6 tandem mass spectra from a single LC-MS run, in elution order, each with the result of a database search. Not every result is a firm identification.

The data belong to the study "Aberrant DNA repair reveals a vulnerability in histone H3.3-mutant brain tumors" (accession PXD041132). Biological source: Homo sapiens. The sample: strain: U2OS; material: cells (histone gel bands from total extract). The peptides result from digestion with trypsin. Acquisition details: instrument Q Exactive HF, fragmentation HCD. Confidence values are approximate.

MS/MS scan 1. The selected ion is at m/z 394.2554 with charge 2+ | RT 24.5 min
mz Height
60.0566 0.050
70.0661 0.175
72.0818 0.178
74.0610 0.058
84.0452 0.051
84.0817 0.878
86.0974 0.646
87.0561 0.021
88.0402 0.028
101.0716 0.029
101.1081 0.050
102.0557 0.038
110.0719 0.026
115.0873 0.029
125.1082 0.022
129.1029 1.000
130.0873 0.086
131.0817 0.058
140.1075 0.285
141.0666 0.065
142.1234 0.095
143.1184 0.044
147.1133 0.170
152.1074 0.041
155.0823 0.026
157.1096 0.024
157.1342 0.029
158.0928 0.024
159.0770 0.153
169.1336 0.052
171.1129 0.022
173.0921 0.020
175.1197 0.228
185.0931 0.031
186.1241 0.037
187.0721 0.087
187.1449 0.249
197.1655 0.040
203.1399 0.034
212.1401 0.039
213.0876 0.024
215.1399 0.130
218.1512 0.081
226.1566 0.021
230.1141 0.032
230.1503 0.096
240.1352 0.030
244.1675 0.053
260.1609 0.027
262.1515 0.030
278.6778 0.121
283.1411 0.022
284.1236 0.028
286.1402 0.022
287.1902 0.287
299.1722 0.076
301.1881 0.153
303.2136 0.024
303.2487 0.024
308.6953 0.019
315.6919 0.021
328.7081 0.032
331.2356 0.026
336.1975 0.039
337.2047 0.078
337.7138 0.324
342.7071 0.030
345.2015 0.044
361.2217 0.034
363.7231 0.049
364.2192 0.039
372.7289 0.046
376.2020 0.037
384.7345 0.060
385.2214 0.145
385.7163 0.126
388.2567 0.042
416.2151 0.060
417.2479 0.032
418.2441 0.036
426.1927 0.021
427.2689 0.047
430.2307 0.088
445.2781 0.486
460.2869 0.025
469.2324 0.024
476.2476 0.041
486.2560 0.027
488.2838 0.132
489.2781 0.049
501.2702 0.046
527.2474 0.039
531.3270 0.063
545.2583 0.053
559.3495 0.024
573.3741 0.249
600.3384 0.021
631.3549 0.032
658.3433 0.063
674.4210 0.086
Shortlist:
- LTKGGK(prop)K (90%)
Elemental formula: C35H66N10O10
Matched intensity: 53%
Cleavages seen: 6 of 6
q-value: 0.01
Taxon: Homo sapiens
Peak labels:
- 74.0610: T immonium
- 84.0817: K-17 immonium
- 86.0974: L/I immonium
- 101.1081: K immonium
- 129.1029: y1-18
- 130.0873: y1-17
- 147.1133: y1
- 187.1449: a2
- 215.1399: b2
- 278.6778: y5-17(2+)
- 287.1902: y5(2+)
- 299.1722: GGK(prop) internal
- 328.7081: y6-18(2+)
- 331.2356: y2
- 337.7138: y6(2+)
- 388.2567: y3
- 427.2689: y4-18
- 445.2781: y4
- 573.3741: y5
- 674.4210: y6

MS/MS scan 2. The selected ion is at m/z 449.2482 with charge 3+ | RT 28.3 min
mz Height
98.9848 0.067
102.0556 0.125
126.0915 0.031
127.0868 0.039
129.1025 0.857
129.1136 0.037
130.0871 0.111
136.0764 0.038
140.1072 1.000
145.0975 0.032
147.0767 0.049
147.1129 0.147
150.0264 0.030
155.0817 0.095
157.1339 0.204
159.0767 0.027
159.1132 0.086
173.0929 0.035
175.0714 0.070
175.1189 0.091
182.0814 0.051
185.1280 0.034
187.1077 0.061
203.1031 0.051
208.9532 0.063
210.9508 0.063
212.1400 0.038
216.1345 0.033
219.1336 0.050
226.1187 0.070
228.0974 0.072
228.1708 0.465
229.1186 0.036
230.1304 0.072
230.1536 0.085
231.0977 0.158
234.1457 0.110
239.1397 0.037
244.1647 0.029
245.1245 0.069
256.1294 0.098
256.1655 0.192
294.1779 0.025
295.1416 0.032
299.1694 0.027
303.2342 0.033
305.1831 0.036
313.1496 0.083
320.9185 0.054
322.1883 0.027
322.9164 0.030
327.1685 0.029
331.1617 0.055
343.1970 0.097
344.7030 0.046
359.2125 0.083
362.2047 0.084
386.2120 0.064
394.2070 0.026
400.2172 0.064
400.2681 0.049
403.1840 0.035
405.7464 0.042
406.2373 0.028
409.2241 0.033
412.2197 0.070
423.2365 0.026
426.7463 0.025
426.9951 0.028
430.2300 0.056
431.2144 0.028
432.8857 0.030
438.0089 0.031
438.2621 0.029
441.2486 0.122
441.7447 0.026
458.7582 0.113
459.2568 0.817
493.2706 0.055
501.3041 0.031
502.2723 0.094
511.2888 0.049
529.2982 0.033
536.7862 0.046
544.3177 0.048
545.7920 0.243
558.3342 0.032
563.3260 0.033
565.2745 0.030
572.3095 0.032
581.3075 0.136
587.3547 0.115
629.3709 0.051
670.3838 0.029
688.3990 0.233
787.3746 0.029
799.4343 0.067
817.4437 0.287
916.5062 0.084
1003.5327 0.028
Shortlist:
- K(prop)ASSVETKPGASK (75%)
- (prop)-KASSVETKPGASK (15%)
Too few site-determining ions to place the modification firmly.
Taxon: Homo sapiens
Peak labels for the first candidate:
- 102.0556: E immonium
- 127.0868: PG-28 internal
- 129.1025: y1-18
- 130.0871: y1-17
- 147.0767: SS-28 internal
- 147.1129: y1
- 155.0817: PG internal
- 157.1339: a1
- 159.0767: AS internal
- 159.1132: SV-28 internal
- 173.0929: y4-17(2+)
- 175.0714: SS internal
- 187.1077: SV internal
- 203.1031: ET-28 internal
- 216.1345: y2-18
- 226.1187: PGA internal
- 228.1708: a2
- 229.1186: VE internal
- 230.1304: y5(2+)
- 231.0977: ET internal
- 234.1457: y2
- 239.1397: b2-17
- 256.1655: b2
- 294.1779: y6(2+)
- 305.1831: y3
- 313.1496: PGAS internal
- 343.1970: b3
- 344.7030: y7(2+)
- 362.2047: y4
- 400.2172: y8-18(2+)
- 403.1840: SSVE internal
- 409.2241: y8(2+)
- 412.2197: b4-18
- 430.2300: b4
- 441.2486: y5-18
- 458.7582: y9(2+)
- 459.2568: y5
- 493.2706: y10-18(2+)
- 501.3041: a5
- 502.2723: y10(2+)
- 511.2888: b5-18
- 529.2982: b5
- 536.7862: y11-18(2+)
- 545.7920: y11(2+)
- 572.3095: y12-18(2+)
- 581.3075: y12(2+)
- 587.3547: y6
- 670.3838: y7-18
- 688.3990: y7
- 799.4343: y8-18
- 817.4437: y8
- 916.5062: y9
- 1003.5327: y10

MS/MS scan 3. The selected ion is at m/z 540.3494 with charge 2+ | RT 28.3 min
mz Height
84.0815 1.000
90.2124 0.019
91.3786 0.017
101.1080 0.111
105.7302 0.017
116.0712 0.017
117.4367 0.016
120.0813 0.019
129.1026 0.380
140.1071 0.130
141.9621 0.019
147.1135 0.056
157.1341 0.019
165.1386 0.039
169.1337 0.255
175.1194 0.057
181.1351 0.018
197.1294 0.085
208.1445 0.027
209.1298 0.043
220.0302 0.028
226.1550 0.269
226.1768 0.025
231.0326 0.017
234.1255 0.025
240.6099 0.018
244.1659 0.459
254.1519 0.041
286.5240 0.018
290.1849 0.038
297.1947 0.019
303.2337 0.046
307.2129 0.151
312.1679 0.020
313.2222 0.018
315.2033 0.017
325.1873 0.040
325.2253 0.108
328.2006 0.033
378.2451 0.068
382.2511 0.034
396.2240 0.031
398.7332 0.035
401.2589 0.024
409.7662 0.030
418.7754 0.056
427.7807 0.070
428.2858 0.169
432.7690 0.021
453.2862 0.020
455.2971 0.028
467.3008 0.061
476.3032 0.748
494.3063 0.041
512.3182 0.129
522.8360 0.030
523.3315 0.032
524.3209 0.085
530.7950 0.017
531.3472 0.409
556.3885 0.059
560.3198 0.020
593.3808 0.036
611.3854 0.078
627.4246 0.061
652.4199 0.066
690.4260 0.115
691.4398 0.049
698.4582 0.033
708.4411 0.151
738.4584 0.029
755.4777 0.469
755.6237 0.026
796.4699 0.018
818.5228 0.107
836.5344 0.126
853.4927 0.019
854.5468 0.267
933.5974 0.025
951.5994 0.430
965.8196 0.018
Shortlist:
- KPVGAAKK(prop)PK (90%)
Elemental formula: C50H90N14O12
Matched intensity: 81%
Cleavages seen: 9 of 9
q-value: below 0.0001
Taxon: Homo sapiens
Peak labels:
- 84.0815: K-17 immonium
- 101.1080: a1
- 129.1026: y1-18
- 147.1135: y1
- 169.1337: PV-28 internal
- 197.1294: PV internal
- 208.1445: b2-18
- 209.1298: b2-17
- 226.1550: b2
- 244.1659: y2
- 254.1519: b6-17(2+)
- 307.2129: b3-18
- 325.1873: PVGA internal
- 325.2253: b3
- 328.2006: GAAK internal
- 378.2451: y7(2+)
- 382.2511: b4
- 396.2240: PVGAA internal
- 409.7662: b8-18(2+)
- 418.7754: b8(2+)
- 427.7807: y8(2+)
- 428.2858: y3
- 453.2862: b5
- 455.2971: AAKK(prop) internal
- 467.3008: b9(2+)
- 476.3032: y9(2+)
- 524.3209: b6
- 531.3472: prec-18(2+)
- 556.3885: y4
- 627.4246: y5
- 652.4199: b7
- 698.4582: y6
- 738.4584: y7-17
- 755.4777: y7
- 818.5228: b8-18
- 836.5344: b8
- 854.5468: y8
- 933.5974: b9
- 951.5994: y9

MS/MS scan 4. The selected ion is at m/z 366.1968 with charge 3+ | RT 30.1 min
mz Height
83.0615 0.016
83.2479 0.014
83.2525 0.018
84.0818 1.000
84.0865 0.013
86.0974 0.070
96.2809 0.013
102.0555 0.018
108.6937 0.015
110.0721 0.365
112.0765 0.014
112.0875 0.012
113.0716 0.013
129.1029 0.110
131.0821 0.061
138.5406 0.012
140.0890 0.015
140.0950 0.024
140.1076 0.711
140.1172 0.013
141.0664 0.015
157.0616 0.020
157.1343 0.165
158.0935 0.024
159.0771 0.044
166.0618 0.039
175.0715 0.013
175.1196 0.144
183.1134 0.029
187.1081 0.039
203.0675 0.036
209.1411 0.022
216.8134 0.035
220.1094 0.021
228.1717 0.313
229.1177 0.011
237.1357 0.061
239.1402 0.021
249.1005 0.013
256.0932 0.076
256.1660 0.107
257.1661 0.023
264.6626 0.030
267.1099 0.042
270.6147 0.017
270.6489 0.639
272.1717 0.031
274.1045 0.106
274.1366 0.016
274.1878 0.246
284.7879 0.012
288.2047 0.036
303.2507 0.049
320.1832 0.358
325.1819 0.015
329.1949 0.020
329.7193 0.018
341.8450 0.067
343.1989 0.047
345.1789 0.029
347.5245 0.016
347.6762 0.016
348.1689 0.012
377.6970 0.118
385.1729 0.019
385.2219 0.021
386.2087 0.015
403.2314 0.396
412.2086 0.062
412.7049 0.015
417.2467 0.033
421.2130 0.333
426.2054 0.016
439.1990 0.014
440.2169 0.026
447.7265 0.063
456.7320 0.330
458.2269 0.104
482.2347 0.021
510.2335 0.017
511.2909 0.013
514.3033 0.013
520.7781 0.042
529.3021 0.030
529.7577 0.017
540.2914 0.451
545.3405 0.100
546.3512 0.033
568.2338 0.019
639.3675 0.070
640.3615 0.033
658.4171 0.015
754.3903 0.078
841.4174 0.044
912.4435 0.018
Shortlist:
- K(prop)ASDVHEVR (85%)
- none of these (15%)
Elemental formula: C46H77N15O16
Matched intensity: 61%
Cleavages seen: 8 of 8
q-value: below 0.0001
Taxon: Homo sapiens
Peak labels:
- 102.0555: E immonium
- 110.0721: H immonium
- 112.0875: R-17 immonium
- 131.0821: AS-28 internal
- 141.0664: AS-18 internal
- 157.1343: a1
- 158.0935: y1-17
- 159.0771: AS internal
- 175.0715: SD-28 internal
- 175.1196: y1
- 203.0675: SD internal
- 209.1411: VH-28 internal
- 228.1717: a2
- 229.1177: EV internal
- 237.1357: VH internal
- 239.1402: b2-17
- 249.1005: HE-18 internal
- 256.0932: ASD-18 internal
- 256.1660: b2
- 267.1099: HE internal
- 270.6489: y4(2+)
- 274.1045: ASD internal
- 274.1878: y2
- 320.1832: y5(2+)
- 343.1989: b3
- 347.6762: b6(2+)
- 377.6970: y6(2+)
- 385.2219: y3-18
- 386.2087: y3-17
- 403.2314: y3
- 412.7049: y7-17(2+)
- 421.2130: y7(2+)
- 440.2169: b4-18
- 447.7265: y8-18(2+)
- 456.7320: y8(2+)
- 458.2269: b4
- 540.2914: y4
- 754.3903: y6
- 841.4174: y7

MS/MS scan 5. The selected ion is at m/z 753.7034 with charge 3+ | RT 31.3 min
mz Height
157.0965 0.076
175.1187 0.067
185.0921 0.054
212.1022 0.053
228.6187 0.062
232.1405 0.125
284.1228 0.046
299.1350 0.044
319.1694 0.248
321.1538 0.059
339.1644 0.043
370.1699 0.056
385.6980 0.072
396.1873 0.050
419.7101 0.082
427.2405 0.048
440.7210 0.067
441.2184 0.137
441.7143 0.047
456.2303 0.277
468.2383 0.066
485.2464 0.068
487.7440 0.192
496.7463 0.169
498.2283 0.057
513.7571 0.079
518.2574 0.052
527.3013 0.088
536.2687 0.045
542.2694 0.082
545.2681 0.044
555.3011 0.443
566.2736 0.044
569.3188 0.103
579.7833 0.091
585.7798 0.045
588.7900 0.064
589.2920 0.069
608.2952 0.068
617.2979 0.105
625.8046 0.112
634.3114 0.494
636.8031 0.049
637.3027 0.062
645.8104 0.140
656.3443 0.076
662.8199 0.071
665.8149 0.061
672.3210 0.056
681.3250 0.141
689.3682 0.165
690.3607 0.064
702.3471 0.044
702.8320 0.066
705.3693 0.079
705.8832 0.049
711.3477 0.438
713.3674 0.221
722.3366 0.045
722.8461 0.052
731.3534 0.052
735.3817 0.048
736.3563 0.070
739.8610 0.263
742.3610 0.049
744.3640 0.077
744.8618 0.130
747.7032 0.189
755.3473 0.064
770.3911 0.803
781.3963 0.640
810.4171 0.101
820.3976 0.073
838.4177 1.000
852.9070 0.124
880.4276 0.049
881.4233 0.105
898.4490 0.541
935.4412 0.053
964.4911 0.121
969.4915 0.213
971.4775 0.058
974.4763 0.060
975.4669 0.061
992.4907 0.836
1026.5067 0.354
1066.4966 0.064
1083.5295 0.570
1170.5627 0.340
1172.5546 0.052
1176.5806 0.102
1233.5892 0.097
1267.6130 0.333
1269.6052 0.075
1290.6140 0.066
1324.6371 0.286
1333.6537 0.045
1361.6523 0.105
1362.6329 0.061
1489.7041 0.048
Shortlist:
- AGAGR(me)GAPEGPGPSGGAQGGSIHSGR (80%)
- none of these (20%)
Peak labels:
- 157.0965: PS-28 internal
- 175.1187: y1
- 185.0921: PS internal
- 212.1022: GPG internal
- 228.6187: y4(2+)
- 232.1405: y2
- 284.1228: PEG internal
- 299.1350: GPSG internal
- 319.1694: y3
- 339.1644: PGPS internal
- 370.1699: PSGGA internal
- 385.6980: y8(2+)
- 396.1873: PGPSG internal
- 419.7101: b10(2+)
- 427.2405: b5
- 440.7210: y9-18(2+)
- 441.2184: y9-17(2+)
- 456.2303: y4
- 468.2383: b11(2+)
- 485.2464: y10(2+)
- 487.7440: b12-18(2+)
- 496.7463: b12(2+)
- 498.2283: PSGGAQ internal
- 513.7571: y11(2+)
- 527.3013: a7
- 536.2687: b13-18(2+)
- 542.2694: y12(2+)
- 545.2681: b13(2+)
- 555.3011: b7
- 569.3188: y5
- 579.7833: b14-18(2+)
- 585.7798: y13(2+)
- 588.7900: b14(2+)
- 589.2920: b14(2+)+i
- 608.2952: b15-18(2+)
- 617.2979: b15(2+)
- 625.8046: y14-17(2+)
- 634.3114: y14(2+)
- 636.8031: b16-18(2+)
- 637.3027: b16-17(2+)
- 645.8104: b16(2+)
- 656.3443: y6
- 662.8199: y15(2+)
- 672.3210: b17-18(2+)
- 681.3250: b17(2+)
- 702.3471: y16-18(2+)
- 702.8320: y16-17(2+)
- 711.3477: y16(2+)
- 713.3674: y7
- 731.3534: y17-17(2+)
- 736.3563: b18-18(2+)
- 739.8610: y17(2+)
- 747.7032: prec-18(3+)
- 770.3911: y8
- 781.3963: b9
- 810.4171: a10
- 820.3976: b10-18
- 838.4177: b10
- 852.9070: y19(2+)
- 880.4276: y9-18
- 881.4233: y9-17
- 898.4490: y9
- 964.4911: a12
- 969.4915: y10
- 974.4763: b12-18
- 975.4669: b12-17
- 992.4907: b12
- 1026.5067: y11
- 1066.4966: y12-17
- 1083.5295: y12
- 1170.5627: y13
- 1176.5806: b14
- 1233.5892: b15
- 1267.6130: y14
- 1290.6140: b16
- 1324.6371: y15
- 1333.6537: a17
- 1361.6523: b17
- 1489.7041: b18

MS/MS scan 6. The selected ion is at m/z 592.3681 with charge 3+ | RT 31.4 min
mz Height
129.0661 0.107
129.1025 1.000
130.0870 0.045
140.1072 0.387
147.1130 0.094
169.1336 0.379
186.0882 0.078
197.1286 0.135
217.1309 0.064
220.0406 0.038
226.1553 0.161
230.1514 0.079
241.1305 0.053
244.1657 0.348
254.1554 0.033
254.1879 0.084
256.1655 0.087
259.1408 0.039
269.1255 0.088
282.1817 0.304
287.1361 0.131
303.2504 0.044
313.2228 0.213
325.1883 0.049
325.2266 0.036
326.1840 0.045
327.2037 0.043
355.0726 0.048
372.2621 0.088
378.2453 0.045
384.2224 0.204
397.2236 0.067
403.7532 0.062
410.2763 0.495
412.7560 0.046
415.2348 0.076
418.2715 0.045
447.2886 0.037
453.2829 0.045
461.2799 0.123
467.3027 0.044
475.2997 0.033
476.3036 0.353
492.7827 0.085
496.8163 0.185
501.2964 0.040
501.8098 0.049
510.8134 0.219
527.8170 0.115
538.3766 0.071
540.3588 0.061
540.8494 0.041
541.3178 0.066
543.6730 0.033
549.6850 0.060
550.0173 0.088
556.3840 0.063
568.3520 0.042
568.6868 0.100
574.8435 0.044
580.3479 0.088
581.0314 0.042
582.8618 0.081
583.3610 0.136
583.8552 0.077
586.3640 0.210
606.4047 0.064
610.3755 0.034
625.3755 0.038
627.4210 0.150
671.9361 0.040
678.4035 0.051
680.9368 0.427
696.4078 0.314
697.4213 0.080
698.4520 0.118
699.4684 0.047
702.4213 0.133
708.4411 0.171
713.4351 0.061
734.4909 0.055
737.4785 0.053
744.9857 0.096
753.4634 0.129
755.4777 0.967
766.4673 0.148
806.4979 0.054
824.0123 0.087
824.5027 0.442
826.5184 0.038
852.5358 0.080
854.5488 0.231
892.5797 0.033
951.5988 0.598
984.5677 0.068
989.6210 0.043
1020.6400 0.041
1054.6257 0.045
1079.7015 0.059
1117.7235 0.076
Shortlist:
- AGGTKPK(prop)KPVGAAK(prop)KPK (85%)
- none of these (15%)
Elemental formula: C81H143N23O21
Matched intensity: 77%
Cleavages seen: 15 of 16
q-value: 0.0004
Taxon: Homo sapiens
Peak labels:
- 129.0661: b2
- 129.1025: y1-18
- 130.0870: y1-17
- 147.1130: y1
- 169.1336: PV-28 internal
- 186.0882: b3
- 197.1286: PV internal
- 226.1553: y2-18
- 230.1514: TK internal
- 244.1657: y2
- 254.1879: PK(prop)-28 internal
- 256.1655: AK(prop) internal
- 259.1408: a4
- 269.1255: b4-18
- 282.1817: PK(prop) internal
- 287.1361: b4
- 313.2228: K(prop)K internal
- 325.1883: PVGA internal
- 325.2266: KPV internal
- 327.2037: TKP internal
- 372.2621: y3
- 378.2453: y7(2+)
- 384.2224: GTKP internal
- 397.2236: b5-18
- 403.7532: b8-18(2+)
- 410.2763: KPK(prop) internal
- 412.7560: b8(2+)
- 415.2348: b5
- 461.2799: b9(2+)
- 476.3036: y9(2+)
- 501.8098: b10-18(2+)
- 510.8134: b10(2+)
- 538.3766: y4-18
- 540.3588: y10(2+)
- 549.6850: y15(3+)
- 550.0173: y15(3+)+i
- 556.3840: y4
- 568.6868: y16(3+)
- 574.8435: b12(2+)
- 580.3479: PVGAAK(prop) internal
- 586.3640: prec-18(3+)
- 627.4210: y5
- 678.4035: b7-18
- 680.9368: y12(2+)
- 696.4078: b7
- 698.4520: y6
- 702.4213: b14(2+)
- 744.9857: y13(2+)
- 755.4777: y7
- 766.4673: b15(2+)
- 806.4979: b8-18
- 824.0123: y15(2+)
- 824.5027: b8
- 852.5358: y16(2+)
- 854.5488: y8
- 951.5988: y9
- 1079.7015: y10